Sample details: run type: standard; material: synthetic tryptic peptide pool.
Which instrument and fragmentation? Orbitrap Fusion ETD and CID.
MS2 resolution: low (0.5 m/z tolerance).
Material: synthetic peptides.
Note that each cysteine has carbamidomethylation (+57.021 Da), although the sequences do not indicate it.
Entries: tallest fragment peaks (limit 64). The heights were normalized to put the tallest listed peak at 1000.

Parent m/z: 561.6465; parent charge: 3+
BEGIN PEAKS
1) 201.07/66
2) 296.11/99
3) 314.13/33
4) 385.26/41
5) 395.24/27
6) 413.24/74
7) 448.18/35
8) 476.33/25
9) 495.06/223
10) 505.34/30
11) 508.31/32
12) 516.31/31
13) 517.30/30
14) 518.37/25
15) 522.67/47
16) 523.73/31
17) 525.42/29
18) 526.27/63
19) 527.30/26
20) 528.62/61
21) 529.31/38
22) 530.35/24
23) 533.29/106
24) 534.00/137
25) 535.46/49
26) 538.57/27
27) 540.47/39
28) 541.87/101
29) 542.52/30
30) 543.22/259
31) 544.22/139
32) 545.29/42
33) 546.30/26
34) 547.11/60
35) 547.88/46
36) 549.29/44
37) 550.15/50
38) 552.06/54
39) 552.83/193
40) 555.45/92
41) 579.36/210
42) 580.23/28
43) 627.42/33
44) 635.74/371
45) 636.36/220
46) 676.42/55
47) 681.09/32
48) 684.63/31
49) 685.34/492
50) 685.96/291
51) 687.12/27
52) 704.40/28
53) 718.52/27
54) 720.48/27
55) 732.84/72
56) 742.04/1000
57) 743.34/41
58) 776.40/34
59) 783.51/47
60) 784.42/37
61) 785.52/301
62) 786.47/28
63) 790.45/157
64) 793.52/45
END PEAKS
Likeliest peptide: LSIVLTPRFLSHDQG - 0.99
Bond coverage: 6 of 14
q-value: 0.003
Cleavage: one end was not made by the enzyme
Order taken from the database: T6-L10, S11-G15
Annotation:
BEGIN PEAKS
1) 201.07/66 [b2]
2) 296.11/99 [b3-H2O]
3) 314.13/33 [b3]
4) 385.26/41 [unknown]
5) 395.24/27 [unknown]
6) 413.24/74 [b4]
7) 448.18/35 [unknown]
8) 476.33/25 [unknown]
9) 495.06/223 [y13^3+]
10) 505.34/30 [unknown]
11) 508.31/32 [unknown]
12) 516.31/31 [unknown]
13) 517.30/30 [unknown]
14) 518.37/25 [unknown]
15) 522.67/47 [unknown]
16) 523.73/31 [unknown]
17) 525.42/29 [unknown]
18) 526.27/63 [unknown]
19) 527.30/26 [unknown]
20) 528.62/61 [unknown]
21) 529.31/38 [unknown]
22) 530.35/24 [unknown]
23) 533.29/106 [unknown]
24) 534.00/137 [unknown]
25) 535.46/49 [unknown]
26) 538.57/27 [unknown]
27) 540.47/39 [unknown]
28) 541.87/101 [unknown]
29) 542.52/30 [unknown]
30) 543.22/259 [y5]
31) 544.22/139 [unknown]
32) 545.29/42 [unknown]
33) 546.30/26 [unknown]
34) 547.11/60 [unknown]
35) 547.88/46 [unknown]
36) 549.29/44 [unknown]
37) 550.15/50 [unknown]
38) 552.06/54 [unknown]
39) 552.83/193 [unknown]
40) 555.45/92 [unknown]
41) 579.36/210 [y10^2+]
42) 580.23/28 [unknown]
43) 627.42/33 [unknown]
44) 635.74/371 [y11^2+]
45) 636.36/220 [unknown]
46) 676.42/55 [unknown]
47) 681.09/32 [unknown]
48) 684.63/31 [unknown]
49) 685.34/492 [y12^2+]
50) 685.96/291 [unknown]
51) 687.12/27 [unknown]
52) 704.40/28 [unknown]
53) 718.52/27 [unknown]
54) 720.48/27 [unknown]
55) 732.84/72 [unknown]
56) 742.04/1000 [y13^2+]
57) 743.34/41 [unknown]
58) 776.40/34 [unknown]
59) 783.51/47 [unknown]
60) 784.42/37 [unknown]
61) 785.52/301 [y14^2+]
62) 786.47/28 [unknown]
63) 790.45/157 [unknown]
64) 793.52/45 [unknown]
END PEAKS